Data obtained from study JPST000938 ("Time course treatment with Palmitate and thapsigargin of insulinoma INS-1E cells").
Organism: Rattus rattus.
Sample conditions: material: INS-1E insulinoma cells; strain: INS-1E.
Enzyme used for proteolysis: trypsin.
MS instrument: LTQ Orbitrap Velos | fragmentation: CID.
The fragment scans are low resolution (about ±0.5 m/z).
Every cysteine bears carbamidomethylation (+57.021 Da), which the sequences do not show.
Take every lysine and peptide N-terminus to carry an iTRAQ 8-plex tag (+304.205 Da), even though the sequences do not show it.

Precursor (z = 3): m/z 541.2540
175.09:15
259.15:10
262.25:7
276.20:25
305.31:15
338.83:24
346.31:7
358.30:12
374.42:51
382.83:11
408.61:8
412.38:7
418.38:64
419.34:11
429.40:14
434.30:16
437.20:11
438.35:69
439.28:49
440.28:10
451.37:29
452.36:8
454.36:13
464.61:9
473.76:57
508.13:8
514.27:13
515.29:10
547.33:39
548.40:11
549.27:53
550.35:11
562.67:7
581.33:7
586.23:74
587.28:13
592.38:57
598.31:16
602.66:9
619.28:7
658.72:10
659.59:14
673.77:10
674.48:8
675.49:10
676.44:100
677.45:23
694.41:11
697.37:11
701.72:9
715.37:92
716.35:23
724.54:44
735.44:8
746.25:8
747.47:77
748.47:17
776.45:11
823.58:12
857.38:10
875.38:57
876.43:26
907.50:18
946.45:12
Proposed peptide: IEEACEM(+15.99)YTR 99%
Molecular formula: C60[13C]7H108N17[15N]O24S2 | Precursor error: -1.8 ppm | Share of listed intensity explained: 74% | Bonds covered: 9 of 9 | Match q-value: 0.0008 | Source protein: Beta-soluble NSF attachment protein (Napb, P85969) | Location: 38-47 | Order not shown by the fragments: none
Assigned peaks: 175.09 is y1 | 276.20 is y2 | 439.28 is y3 | 586.23 is y4 | 715.37 is y5 | 358.30 is y5^2+ | 875.38 is y6 | 438.35 is y6^2+ | 946.45 is y7 | 473.76 is y7^2+ | 602.66 is y9^2+ | 418.38 is b1 | 547.33 is b2 | 676.44 is b3 | 747.47 is b4 | 374.42 is b4^2+ | 907.50 is b5 | 454.36 is b5^2+ | 592.38 is b7^2+ | 673.77 is b8^2+ | 724.54 is b9^2+ | 259.15 is y2-NH3 | 697.37 is y5-H2O | 429.40 is y6-H2O^2+ | 419.34 is b1 iso1 | 440.28 is y3 iso1 | 548.40 is b2 iso1 | 587.28 is y4 iso1 | 677.45 is b3 iso1 | 716.35 is y5 iso1 | 748.47 is b4 iso1 | 876.43 is y6 iso1